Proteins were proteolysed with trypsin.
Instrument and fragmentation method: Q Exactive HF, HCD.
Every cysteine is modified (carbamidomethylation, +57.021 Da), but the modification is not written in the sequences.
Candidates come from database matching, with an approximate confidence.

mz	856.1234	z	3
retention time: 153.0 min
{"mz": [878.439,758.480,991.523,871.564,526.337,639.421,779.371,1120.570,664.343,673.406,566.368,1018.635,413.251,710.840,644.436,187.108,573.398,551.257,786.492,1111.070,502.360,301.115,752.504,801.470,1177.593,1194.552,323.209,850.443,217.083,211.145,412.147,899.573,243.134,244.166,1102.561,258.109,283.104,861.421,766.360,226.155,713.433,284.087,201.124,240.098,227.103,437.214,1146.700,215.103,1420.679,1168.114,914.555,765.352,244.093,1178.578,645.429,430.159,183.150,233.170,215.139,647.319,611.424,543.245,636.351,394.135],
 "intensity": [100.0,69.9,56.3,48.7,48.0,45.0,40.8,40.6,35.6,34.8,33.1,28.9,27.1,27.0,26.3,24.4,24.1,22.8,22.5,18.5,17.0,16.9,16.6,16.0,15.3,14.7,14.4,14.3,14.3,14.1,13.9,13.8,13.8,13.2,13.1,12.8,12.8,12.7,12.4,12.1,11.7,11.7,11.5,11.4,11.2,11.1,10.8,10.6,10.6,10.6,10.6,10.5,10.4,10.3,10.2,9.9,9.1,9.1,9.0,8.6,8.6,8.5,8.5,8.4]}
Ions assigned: [(878.439, "b8"), (758.480, "y7"), (991.523, "b9"), (871.564, "y8"), (779.371, "b7"), (1120.570, "b10"), (664.343, "b6"), (1018.635, "y9"), (710.840, "b13++"), (187.108, "int. N[Deamidated]V-CO"), (551.257, "b5"), (301.115, "int. EGN"), (1177.593, "b11"), (850.443, "p-NH3+++"), (243.134, "int. LE"), (1102.561, "b10-H2O"), (258.109, "int. EQ"), (283.104, "int. EGN-H2O"), (861.421, "b8-NH3"), (766.360, "b14-NH3++"), (240.098, "int. EQ-H2O"), (437.214, "b4"), (1146.700, "y10"), (215.103, "int. N[Deamidated]V"), (1420.679, "b13"), (244.093, "int. NE"), (430.159, "int. EGNE"), (215.139, "int. LE-CO"), (647.319, "b6-NH3"), (636.351, "a6")]
Peptide candidates: {"LGEHNIN[Deamidated]VLEGNEQFIDAAKIIK": "98%"}
Monoisotopic mass: 2565.3439 Da
Neutral mass: 2565.348 Da